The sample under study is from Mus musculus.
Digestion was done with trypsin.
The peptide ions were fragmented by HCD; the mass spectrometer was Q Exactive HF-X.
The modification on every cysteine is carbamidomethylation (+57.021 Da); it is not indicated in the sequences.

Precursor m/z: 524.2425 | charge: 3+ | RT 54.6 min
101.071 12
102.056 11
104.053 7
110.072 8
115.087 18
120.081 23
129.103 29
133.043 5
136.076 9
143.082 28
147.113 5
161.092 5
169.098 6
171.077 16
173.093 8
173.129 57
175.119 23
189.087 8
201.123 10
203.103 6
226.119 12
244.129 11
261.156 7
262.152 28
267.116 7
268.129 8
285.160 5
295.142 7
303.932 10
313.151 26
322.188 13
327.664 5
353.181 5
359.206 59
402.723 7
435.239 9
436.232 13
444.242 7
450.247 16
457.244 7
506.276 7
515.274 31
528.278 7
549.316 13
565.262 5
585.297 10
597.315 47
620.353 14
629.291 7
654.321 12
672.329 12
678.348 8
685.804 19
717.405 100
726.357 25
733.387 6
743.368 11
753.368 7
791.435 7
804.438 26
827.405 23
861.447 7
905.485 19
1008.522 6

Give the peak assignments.
y1 +R 175.119
y2 +S 262.152
y6 733.387
y7 +Q 861.447
y8 +F 1008.522
y11(2+) +DSC 685.804
b2 +TV 201.123
a2 173.129
imm(Q) 101.071
imm(F) 120.081
imm(C(cam)) 133.043

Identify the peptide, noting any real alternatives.
TVDSCFQDLKDSR
Reliability: 99%
Probably mixed in: AATSPALFNR, charge 2, m/z 524.28; its peaks: b2 143.082, b3 244.129, y3 436.232, y4 549.316, y5 620.353, y6 717.405, y7 804.438, y8 905.485